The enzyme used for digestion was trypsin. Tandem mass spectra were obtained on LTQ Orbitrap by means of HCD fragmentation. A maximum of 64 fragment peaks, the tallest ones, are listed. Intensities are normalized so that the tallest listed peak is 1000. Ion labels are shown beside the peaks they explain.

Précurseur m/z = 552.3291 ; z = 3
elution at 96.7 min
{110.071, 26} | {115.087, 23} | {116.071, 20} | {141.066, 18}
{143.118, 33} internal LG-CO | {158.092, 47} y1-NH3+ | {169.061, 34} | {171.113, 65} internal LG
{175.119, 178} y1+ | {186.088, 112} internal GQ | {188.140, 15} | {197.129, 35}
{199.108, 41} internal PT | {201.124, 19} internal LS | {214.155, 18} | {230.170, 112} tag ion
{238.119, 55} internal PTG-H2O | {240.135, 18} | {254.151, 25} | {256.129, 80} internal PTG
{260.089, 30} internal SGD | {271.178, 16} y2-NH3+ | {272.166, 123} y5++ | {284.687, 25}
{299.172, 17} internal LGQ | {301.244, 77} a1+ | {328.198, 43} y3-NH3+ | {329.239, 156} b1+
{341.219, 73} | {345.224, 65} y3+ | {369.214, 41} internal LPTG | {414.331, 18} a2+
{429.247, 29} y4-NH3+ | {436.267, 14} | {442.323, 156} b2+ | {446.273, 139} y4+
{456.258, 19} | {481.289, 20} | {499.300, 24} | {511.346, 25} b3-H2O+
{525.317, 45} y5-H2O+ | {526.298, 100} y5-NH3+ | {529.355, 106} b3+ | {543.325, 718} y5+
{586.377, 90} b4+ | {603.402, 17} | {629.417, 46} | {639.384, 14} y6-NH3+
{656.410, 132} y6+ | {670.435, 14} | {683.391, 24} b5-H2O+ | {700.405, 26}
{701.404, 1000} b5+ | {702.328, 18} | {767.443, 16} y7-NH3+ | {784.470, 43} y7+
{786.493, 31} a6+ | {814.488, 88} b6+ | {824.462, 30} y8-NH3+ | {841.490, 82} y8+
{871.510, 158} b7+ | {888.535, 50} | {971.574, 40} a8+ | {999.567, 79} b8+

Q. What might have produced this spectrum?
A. [TMT6plex]-VLSGDLGQLPTGIR
Estimated probability: 0.99